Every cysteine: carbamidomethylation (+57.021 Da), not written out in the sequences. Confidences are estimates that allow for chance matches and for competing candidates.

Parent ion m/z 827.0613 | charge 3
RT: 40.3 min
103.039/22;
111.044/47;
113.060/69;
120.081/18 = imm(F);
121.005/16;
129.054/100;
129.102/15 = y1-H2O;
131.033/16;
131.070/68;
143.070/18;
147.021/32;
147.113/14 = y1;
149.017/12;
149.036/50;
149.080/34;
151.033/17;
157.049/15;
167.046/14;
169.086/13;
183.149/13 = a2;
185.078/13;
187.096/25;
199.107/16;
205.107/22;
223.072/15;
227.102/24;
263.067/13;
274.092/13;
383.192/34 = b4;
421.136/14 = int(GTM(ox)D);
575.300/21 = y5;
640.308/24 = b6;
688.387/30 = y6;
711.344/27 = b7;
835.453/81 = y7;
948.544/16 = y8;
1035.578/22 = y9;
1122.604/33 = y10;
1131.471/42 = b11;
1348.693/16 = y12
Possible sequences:
1) PLGDWAAGTM(ox)DPESSIFIEDAIK (confidence 0.99)
Mass error: -0.2 ppm
Bond coverage: 11 of 22
From protein: Apolipoprotein L1 (APOL1, O14791)
Location: 51-73

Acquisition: The sample was sourced from Homo sapiens. Enzyme: trypsin. Fragmentation was done with HCD.